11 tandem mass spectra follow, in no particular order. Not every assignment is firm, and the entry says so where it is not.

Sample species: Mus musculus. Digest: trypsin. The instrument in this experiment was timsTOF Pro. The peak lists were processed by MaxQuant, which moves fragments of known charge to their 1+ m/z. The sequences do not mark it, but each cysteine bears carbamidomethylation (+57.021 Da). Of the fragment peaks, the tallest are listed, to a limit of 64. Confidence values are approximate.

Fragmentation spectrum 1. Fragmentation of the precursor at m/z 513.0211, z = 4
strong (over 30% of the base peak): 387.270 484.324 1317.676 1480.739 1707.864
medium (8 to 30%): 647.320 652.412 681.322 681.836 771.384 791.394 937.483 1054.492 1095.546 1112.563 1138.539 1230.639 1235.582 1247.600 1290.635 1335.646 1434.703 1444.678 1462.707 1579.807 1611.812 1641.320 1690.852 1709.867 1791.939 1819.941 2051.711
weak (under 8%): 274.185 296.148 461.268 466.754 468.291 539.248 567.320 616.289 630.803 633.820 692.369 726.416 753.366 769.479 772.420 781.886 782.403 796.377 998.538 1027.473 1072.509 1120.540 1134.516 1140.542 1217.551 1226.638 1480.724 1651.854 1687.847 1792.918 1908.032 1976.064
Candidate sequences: {"IDIGAVYSHRPNQHNTVK": "90%"}
Calculated monoisotopic mass: 2048.0552 Da; Bond coverage: 7 of 17; Protein's organism: Mus musculus
Annotation: {"y4+": 461.268, "y8+": 937.483, "y10+": 1230.639, "y11+": 1317.676, "y12+": 1480.739, "y13+": 1579.807, "y15+": 1707.864, "y13-NH3++": 781.886, "y15-NH3+": 1690.852, "b10-NH3+": 1095.546, "b13-NH3+": 1434.703}

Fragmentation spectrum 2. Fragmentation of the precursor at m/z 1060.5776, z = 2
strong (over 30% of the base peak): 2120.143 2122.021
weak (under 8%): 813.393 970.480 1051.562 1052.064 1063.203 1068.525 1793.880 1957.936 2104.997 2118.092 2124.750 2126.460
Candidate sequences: {"RPIVEQALYQFSNLLNSK": "60%"}
Annotation: {"precursor-H2O++": 1051.562, "precursor-NH3++": 1052.064, "precursor+": 2120.143}

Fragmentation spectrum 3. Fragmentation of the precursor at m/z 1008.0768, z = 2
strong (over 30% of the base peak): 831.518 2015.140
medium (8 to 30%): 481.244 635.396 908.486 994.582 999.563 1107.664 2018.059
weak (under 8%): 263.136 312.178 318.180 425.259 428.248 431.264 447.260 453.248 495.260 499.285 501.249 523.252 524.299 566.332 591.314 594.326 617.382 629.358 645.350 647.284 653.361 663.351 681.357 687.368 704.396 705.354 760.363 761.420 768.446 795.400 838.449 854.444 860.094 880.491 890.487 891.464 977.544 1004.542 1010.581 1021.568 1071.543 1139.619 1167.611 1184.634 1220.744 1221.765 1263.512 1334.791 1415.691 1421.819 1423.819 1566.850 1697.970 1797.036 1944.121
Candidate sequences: {"AFVYLSNLLYPVPLIHR": "99%"}
Calculated monoisotopic mass: 2014.1404 Da; Bond coverage: 13 of 16; Protein's organism: Mus musculus
Annotation: {"y2+": 312.178, "y3+": 425.259, "y5+": 635.396, "y7+": 831.518, "y8+": 994.582, "y9+": 1107.664, "y10+": 1220.744, "y11+": 1334.791, "y12+": 1421.819, "y14+": 1697.970, "y15+": 1797.036, "y16+": 1944.121, "b3+": 318.180, "b4+": 481.244, "b5+": 594.326, "b6+": 681.357, "b7+": 795.400, "b8+": 908.486, "b9+": 1021.568, "b10+": 1184.634, "y8-NH3+": 977.544, "b6-H2O+": 663.351, "b8-NH3+": 891.464, "b9-NH3+": 1004.542, "b10-NH3+": 1167.611, "a4+": 453.248, "a5+": 566.332, "a6+": 653.361, "a8+": 880.491, "precursor-NH3++": 999.563, "precursor+": 2015.140, "internal-LSNL": 428.248}

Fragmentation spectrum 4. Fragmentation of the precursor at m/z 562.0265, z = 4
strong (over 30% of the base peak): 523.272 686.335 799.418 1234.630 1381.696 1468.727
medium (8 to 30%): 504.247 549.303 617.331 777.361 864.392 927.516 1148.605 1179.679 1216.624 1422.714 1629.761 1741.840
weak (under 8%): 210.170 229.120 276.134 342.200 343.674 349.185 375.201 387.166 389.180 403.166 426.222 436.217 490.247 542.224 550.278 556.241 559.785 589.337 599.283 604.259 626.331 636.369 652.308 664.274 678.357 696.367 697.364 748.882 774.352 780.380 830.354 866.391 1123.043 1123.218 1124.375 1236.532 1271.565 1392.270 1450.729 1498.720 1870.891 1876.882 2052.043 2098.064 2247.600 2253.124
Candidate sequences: {"M(ox)KVELCSFSGYKIYPGHGR": "99%"}
Calculated monoisotopic mass: 2244.0820 Da; Bond coverage: 14 of 18; Protein's organism: Mus musculus
Annotation: {"y4+": 426.222, "y5+": 523.272, "y6+": 686.335, "y6++": 343.674, "y7+": 799.418, "y8+": 927.516, "y11+": 1234.630, "y12+": 1381.696, "y13+": 1468.727, "y13+++": 490.247, "y15+": 1741.840, "y16+": 1870.891, "y18+": 2098.064, "b2+": 276.134, "b3+": 375.201, "b4+": 504.247, "b5+": 617.331, "b6+": 777.361, "b6++": 389.180, "b7+": 864.392, "b13++": 780.380, "b16+": 1876.882, "y11-H2O+": 1216.624, "y13-H2O+": 1450.729, "a5+": 589.337, "precursor++": 1123.043, "internal-VE": 229.120, "internal-VEL": 342.200, "internal-GYK": 349.185, "internal-ELC": 403.166, "internal-SGYK": 436.217}

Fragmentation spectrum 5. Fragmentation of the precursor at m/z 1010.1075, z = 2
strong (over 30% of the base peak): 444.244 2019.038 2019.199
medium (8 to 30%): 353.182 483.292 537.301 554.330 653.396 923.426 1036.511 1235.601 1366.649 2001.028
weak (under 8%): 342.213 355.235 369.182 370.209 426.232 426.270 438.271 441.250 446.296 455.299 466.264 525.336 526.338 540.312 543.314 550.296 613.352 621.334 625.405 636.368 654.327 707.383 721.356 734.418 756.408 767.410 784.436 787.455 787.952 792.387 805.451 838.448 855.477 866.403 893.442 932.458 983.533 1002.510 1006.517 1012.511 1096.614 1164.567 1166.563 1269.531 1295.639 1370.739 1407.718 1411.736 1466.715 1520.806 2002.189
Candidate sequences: {"EHLGLALALNVPVFVVVTK": "90%"}
Calculated monoisotopic mass: 2018.1928 Da; Bond coverage: 5 of 18; Protein's organism: Mus musculus
Annotation: {"y4+": 446.296, "b5+": 550.296, "b6+": 621.334, "b7+": 734.418, "b8+": 805.451, "b15++": 787.455, "precursor+": 2019.199, "b15++ isotope": 787.952}

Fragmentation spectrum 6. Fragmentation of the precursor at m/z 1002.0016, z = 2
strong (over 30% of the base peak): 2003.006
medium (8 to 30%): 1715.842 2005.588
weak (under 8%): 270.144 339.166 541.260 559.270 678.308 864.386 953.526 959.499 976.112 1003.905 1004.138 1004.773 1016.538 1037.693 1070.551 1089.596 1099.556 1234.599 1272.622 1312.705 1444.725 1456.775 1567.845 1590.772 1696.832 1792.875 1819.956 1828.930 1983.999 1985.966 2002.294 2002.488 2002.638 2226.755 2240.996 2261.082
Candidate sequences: {"SSLPSSPLLAWWEWDTK": "90%"}
Calculated monoisotopic mass: 2001.9836 Da; Bond coverage: 7 of 16; Protein's organism: Mus musculus
Annotation: {"y5+": 678.308, "y6+": 864.386, "y9+": 1234.599, "y11+": 1444.725, "y14+": 1715.842, "y15+": 1828.930, "b6+": 559.270, "b10+": 953.526, "b3-H2O+": 270.144, "b6-H2O+": 541.260}

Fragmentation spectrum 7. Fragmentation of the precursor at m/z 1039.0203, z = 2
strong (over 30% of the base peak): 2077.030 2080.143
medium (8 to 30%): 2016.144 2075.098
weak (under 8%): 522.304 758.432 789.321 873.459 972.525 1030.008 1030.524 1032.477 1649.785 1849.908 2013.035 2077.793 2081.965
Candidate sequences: {"LNSLCM(ox)AWLVDHVYAIR": "90%"}
Calculated monoisotopic mass: 2076.0285 Da; Bond coverage: 6 of 16
Annotation: {"y4+": 522.304, "y6+": 758.432, "y7+": 873.459, "y8+": 972.525, "y13+": 1649.785, "y15+": 1849.908, "b7-NH3+": 789.321, "precursor-H2O++": 1030.008, "precursor+": 2077.030}

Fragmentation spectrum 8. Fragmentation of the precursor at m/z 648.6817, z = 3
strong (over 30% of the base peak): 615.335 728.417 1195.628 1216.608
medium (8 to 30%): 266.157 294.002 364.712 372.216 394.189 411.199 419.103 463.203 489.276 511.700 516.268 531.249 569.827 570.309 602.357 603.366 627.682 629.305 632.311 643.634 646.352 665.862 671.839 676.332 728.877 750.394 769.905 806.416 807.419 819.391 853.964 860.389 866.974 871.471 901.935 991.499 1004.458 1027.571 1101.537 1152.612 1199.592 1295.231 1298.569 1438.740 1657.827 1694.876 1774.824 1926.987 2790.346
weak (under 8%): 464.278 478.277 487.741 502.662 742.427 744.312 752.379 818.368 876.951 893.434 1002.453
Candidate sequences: {"IHQHVLPQGQGM(ox)LSGIGR": "90%"}
Calculated monoisotopic mass: 1943.0159 Da; Bond coverage: 8 of 17; Protein's organism: Mus musculus
Annotation: {"y5+": 489.276, "y6+": 602.357, "y8+": 806.416, "y10+": 991.499, "y12+": 1216.608, "b4+": 516.268, "b5+": 615.335, "b6+": 728.417, "b6++": 364.712, "b11+": 1195.628, "b12++": 671.839, "y10-NH3++": 487.741, "y11-H2O+": 1101.537, "y12-CH4SO+": 1152.612, "y12-NH3+": 1199.592, "b16-H2O+": 1694.876, "b17-NH3++": 876.951, "internal-PQGQ": 411.199, "internal-QHVL": 478.277}

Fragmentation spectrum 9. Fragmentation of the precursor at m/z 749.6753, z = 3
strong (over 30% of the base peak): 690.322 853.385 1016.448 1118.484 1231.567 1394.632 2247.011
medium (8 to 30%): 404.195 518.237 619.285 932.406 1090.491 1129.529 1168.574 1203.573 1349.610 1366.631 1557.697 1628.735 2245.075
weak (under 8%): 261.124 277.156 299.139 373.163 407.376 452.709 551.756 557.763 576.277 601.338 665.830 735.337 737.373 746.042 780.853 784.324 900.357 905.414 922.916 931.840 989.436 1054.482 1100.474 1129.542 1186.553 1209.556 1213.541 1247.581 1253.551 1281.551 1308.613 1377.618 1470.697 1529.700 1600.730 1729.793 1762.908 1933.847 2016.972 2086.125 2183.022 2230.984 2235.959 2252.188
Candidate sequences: {"KDAHM(ox)FWWLYYATNPCK": "99%"}
Calculated monoisotopic mass: 2246.0078 Da; Bond coverage: 8 of 16; Protein's organism: Mus musculus
Annotation: {"y3+": 404.195, "y4+": 518.237, "y5+": 619.285, "y6+": 690.322, "y7+": 853.385, "y8+": 1016.448, "y9+": 1129.529, "b7+": 932.406, "b8+": 1118.484, "b9+": 1231.567, "b10+": 1394.632, "b11+": 1557.697, "b12+": 1628.735, "b13+": 1729.793, "b8-CH4SO+": 1054.482, "b8-H2O+": 1100.474, "a8+": 1090.491, "a9+": 1203.573, "a10+": 1366.631, "a11+": 1529.700, "a12+": 1600.730, "precursor+": 2247.011, "internal-LY": 277.156, "internal-WW": 373.163}

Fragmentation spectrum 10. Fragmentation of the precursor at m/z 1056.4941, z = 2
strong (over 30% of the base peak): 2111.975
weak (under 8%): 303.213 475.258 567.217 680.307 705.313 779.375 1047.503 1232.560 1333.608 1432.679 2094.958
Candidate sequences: {"GFTTCIVTNNWLDDGDKR": "90%"}
Calculated monoisotopic mass: 2110.9742 Da; Bond coverage: 7 of 17; Protein's organism: Mus musculus
Annotation: {"y2+": 303.213, "y4+": 475.258, "y6+": 705.313, "y10+": 1232.560, "y11+": 1333.608, "y12+": 1432.679, "b5+": 567.217, "b6+": 680.307, "b7+": 779.375, "precursor-H2O++": 1047.503, "precursor+": 2111.975}

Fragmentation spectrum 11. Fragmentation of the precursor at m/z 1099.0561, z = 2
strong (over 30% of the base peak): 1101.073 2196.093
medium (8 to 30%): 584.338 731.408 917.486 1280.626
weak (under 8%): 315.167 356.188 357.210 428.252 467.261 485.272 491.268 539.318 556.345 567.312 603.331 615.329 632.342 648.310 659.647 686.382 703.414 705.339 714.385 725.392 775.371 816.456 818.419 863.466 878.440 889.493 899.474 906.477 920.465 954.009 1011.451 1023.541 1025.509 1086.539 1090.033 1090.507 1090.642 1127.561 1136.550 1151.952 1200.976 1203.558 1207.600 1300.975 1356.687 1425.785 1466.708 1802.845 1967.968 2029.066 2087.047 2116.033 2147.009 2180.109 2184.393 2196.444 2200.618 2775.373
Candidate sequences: {"GLVSQVFWPGTFTQEVM(ox)VR": "90%"}
Calculated monoisotopic mass: 2196.1038 Da; Bond coverage: 7 of 18; Protein's organism: Mus musculus
Annotation: {"y7+": 878.440, "y8+": 1025.509, "y11+": 1280.626, "y12+": 1466.708, "b4+": 357.210, "b5+": 485.272, "b6+": 584.338, "b7+": 731.408, "b8+": 917.486, "b5-H2O+": 467.261, "b6-NH3+": 567.312, "b7-NH3+": 714.385, "b8-H2O+": 899.474, "a6+": 556.345, "a7+": 703.414, "a8+": 889.493, "internal-VSQ": 315.167, "internal-LVSQ": 428.252}